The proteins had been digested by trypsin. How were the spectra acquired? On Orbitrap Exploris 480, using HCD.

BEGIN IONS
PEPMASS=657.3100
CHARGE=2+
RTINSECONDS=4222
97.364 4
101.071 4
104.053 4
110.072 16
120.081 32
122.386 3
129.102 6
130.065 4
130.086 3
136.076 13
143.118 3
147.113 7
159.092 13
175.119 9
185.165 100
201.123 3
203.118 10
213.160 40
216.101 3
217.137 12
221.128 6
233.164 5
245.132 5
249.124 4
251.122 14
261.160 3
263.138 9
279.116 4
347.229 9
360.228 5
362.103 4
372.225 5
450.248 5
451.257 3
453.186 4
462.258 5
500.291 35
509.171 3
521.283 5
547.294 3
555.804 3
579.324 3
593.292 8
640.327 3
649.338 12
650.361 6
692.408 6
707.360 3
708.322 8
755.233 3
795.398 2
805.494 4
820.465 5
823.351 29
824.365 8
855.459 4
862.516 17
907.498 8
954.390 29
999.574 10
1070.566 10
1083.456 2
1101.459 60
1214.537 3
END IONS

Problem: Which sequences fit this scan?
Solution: VIFMDDMDSLK
Confidence: very high, 99%

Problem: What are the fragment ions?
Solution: 104.053: immonium M | 120.081: immonium F | 129.102: y1-H2O | 130.086: y1-NH3 | 147.113: y1 | 185.165: a2 | 201.123: SL internal | 213.160: b2 | 233.164: IF-CO internal | 251.122: FM-CO internal | 261.160: IF internal | 279.116: FM internal | 347.229: y3 | 360.228: b3 | 362.103: MDD internal | 462.258: y4 | 509.171: FMDD internal | 593.292: y5 | 708.322: y6 | 823.351: y7 | 954.390: y8 | 1083.456: y9-H2O | 1101.459: y9 | 1214.537: y10
Probably mixed in: WEHGLLQYLR (2+, m/z 657.85): 175.119: y1 | 453.186: b3 | 579.324: y4 | 692.408: y5 | 805.494: y6 | 862.516: y7 | 999.574: y8